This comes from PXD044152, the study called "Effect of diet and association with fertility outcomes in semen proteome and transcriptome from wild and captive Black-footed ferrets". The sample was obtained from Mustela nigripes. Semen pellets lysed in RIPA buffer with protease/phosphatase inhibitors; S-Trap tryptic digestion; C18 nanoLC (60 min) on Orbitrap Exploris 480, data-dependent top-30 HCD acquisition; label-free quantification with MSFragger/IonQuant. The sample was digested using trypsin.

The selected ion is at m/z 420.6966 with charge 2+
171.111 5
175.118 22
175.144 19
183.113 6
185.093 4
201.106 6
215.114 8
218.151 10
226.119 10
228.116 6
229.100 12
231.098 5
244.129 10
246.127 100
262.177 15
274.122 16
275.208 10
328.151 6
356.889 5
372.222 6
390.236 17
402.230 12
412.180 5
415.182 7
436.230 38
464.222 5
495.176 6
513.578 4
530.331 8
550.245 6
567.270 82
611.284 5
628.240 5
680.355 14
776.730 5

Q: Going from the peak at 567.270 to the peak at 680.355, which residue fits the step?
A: They sit 113.085 apart, and that matches leucine or isoleucine (L/I) (residue mass 113.084).

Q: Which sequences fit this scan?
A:
1. C(cam)LMGFGR, probability 95%

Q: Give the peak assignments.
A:
175.118	y1
436.230	y4
567.270	y5
680.355	y6
274.122	b2
215.114	y2-NH3
550.245	y5-NH3
246.127	a2
412.180	p-NH3²⁺

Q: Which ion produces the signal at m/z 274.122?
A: The peak at m/z 274.122 comes from b2, that is, the first 2 residues (CL), charge 1+.

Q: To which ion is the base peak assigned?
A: The ion observed at m/z 246.127 is a2. It represents the first 2 residues (CL), charge 1+, minus CO.